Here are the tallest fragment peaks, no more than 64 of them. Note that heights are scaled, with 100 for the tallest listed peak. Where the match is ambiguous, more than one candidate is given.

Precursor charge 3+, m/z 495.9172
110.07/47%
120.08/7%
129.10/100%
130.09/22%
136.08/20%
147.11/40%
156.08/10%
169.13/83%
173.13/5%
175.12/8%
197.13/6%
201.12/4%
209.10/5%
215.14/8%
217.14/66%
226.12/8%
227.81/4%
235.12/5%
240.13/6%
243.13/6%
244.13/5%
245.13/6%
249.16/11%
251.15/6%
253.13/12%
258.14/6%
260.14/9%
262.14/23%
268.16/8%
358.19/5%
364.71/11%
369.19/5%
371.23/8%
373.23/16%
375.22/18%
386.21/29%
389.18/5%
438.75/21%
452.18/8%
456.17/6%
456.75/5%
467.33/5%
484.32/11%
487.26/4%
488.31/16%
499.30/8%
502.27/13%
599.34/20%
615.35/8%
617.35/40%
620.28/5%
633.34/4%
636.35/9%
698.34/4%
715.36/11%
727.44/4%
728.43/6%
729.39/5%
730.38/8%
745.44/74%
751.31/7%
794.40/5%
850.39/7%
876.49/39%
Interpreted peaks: 110.07 immonium H, 386.21 y4, 636.35 y6, 499.30 y5, 175.12 y1, 452.18 b4, 751.31 b7, 850.39 b8, 209.10 b2, 620.28 b6, 369.19 y4-NH3
Proposed sequence: HAQDPAMVHLPGGR
Assignment confidence: probable
Alternatives: n/a
Modified residues: none
Formula: C63H100N22O18S
Mass error: -0.6 ppm
Matched intensity: 14%
Backbone bonds with an ion: 8 of 13
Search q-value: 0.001
Protein: Inactive C-alpha-formylglycine-generating enzyme 2 (Sumf2, Q8BPG6)
Residues: 32-45
Taxon: Mus musculus
Neutral mass: 1484.730 Da

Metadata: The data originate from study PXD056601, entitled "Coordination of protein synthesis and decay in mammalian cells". Taxonomy: Mus musculus. Proteolysis was carried out with trypsin. Setup: Orbitrap Exploris 480, HCD.